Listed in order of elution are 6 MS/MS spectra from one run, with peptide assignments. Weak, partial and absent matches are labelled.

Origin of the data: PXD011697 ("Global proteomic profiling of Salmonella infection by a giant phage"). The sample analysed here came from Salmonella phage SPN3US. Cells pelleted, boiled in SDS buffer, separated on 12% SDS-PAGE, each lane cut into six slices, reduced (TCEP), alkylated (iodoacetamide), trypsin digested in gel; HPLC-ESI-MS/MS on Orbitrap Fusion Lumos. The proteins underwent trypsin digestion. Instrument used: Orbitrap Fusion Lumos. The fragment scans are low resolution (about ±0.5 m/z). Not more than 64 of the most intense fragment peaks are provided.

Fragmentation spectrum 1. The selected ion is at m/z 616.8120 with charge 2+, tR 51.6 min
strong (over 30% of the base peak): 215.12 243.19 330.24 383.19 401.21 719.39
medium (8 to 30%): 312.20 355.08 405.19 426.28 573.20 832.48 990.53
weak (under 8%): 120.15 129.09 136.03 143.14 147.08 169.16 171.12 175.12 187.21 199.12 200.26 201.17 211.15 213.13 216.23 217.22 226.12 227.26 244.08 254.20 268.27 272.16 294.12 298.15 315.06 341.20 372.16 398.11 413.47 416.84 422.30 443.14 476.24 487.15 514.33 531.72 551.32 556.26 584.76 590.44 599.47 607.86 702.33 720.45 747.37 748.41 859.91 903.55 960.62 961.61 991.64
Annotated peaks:
120.15  imm(F)
129.09  y1-H2O
147.08  y1
215.12  a2
243.19  b2
294.12  y2
312.20  b3-H2O
330.24  b3
383.19  b4-H2O
401.21  b4
405.19  y3-NH3
422.30  y3
514.33  b5
551.32  y4
607.86  p-H2O++
702.33  y6-NH3
719.39  y6
720.45  y6 iso1
832.48  y7
903.55  y8
990.53  y9
991.64  y9 iso1
Proposed peptide: [+26.0157]-SESAIPAEQFK, probability 80%; something else, probability 20%

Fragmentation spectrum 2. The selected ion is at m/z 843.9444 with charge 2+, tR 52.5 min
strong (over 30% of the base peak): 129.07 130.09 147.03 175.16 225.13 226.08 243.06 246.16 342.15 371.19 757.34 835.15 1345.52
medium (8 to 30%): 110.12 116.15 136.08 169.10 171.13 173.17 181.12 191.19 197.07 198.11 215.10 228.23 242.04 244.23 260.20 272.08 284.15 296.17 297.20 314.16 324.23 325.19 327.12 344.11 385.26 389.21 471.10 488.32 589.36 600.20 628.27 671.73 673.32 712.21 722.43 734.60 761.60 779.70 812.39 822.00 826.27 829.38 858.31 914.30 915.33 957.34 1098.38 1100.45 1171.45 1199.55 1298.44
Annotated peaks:
129.07  y1-H2O
147.03  y1
215.10  a2
225.13  b2-H2O
226.08  b2-NH3
228.23  y2-H2O
243.06  b2
246.16  y2
314.16  a3
324.23  b3-H2O
342.15  b3
371.19  y3-H2O
389.21  y3
488.32  y4
589.36  y5
673.32  b6
812.39  b7-NH3
829.38  b7
835.15  p-H2O++
858.31  y8
1098.38  b10
1199.55  b11
1345.52  y12
Proposed peptide: QNVPSFRPGDTVE[+14.0157]VK, probability 90%

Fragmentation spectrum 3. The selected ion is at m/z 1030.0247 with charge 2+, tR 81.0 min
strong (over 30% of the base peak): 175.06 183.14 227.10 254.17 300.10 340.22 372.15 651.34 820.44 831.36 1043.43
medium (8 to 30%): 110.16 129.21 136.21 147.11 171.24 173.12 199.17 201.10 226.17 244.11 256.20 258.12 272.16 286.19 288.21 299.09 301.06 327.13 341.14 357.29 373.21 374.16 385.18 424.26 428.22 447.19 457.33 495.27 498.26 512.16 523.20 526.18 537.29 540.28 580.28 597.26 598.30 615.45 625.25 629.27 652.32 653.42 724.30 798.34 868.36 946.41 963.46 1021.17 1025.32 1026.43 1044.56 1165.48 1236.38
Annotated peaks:
175.06  y1
256.20  b3
327.13  b4
373.21  y3
424.26  b5-NH3
523.20  b6-NH3
540.28  b6
597.26  y5-H2O
615.45  y5
831.36  y7
946.41  y8
1021.17  p-H2O++
1043.43  y9
1044.56  y9 iso1
Proposed peptide: AALANVFSELPN[+0.9840]SENQVVR, probability 98%

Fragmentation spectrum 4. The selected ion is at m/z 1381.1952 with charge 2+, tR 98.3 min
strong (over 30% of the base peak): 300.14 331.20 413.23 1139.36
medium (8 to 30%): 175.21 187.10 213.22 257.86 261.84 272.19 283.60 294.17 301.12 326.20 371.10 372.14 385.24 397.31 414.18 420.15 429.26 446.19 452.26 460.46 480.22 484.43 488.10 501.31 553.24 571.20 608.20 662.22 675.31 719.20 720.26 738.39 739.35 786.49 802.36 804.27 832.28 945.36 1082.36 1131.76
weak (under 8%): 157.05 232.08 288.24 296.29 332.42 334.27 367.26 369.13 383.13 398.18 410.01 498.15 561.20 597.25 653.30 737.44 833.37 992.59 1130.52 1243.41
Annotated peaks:
157.05  y1-H2O
175.21  y1
187.10  b2
232.08  y2
272.19  a3
300.14  b3
331.20  y3
385.24  a4
413.23  b4
414.18  b4 iso1
429.26  y4-NH3
446.19  y4
553.24  a6
561.20  y5
662.22  y6
719.20  y7
832.28  y8
833.37  y8 iso1
945.36  y9
992.59  y18++
1139.36  y21++
Proposed peptide: DALLAPPVWQEGGSWAHILGTDDVGR as its M+1 isotope, probability 99%

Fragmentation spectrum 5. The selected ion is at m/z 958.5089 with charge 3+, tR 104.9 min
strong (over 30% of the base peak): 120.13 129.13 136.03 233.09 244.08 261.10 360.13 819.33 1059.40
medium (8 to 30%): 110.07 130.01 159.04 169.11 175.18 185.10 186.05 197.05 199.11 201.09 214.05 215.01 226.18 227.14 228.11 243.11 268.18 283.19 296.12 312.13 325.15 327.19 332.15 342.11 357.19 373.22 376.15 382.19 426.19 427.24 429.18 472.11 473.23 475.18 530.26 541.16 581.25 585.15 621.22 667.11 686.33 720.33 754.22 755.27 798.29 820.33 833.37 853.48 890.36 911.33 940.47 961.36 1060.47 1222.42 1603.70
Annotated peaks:
120.13  a1
136.03  imm(Y)
175.18  y1
233.09  a2
243.11  b2-H2O
261.10  b2
332.15  a3
342.11  b3-H2O
360.13  b3
475.18  y3-NH3
530.26  y8++
621.22  y4
686.33  b6
720.33  y5
754.22  y12++
833.37  y6
1059.40  y8
1060.47  y8 iso1
1222.42  y9
1603.70  y13
Proposed peptide: M[+15.9949]LVINVVEDKIPANVYPELVEW[+31.9898]VR, probability 85%; something else, probability 15%

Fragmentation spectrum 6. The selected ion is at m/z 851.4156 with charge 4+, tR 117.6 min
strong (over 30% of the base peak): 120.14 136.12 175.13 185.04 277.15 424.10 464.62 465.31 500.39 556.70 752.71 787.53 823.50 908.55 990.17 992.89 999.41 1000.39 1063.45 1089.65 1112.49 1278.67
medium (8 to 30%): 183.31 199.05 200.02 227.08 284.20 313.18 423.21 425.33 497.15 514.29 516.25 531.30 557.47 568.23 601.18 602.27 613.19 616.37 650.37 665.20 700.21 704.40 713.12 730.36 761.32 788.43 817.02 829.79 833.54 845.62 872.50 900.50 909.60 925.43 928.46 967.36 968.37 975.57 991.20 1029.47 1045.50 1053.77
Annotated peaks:
136.12  imm(Y)
175.13  y1
464.62  b8++
497.15  b4-NH3
500.39  b9++
514.29  b4 or y5-NH3
531.30  y5
556.70  b10++
602.27  y6
650.37  y12++
700.21  b6
713.12  b13++
730.36  y7
787.53  y8
788.43  y8 iso1
823.50  y15++
900.50  y9
908.55  y17++
928.46  b8
990.17  y18++
999.41  b9
1000.39  b9 iso1
1063.45  y10
1089.65  y20++
1112.49  b10
1278.67  b12-H2O
Proposed peptide: [+42.0106]-AEDRDAVEALLAQYGLADC[+57.0215]VHYLGQALAGDR, probability 55%; something else, probability 45%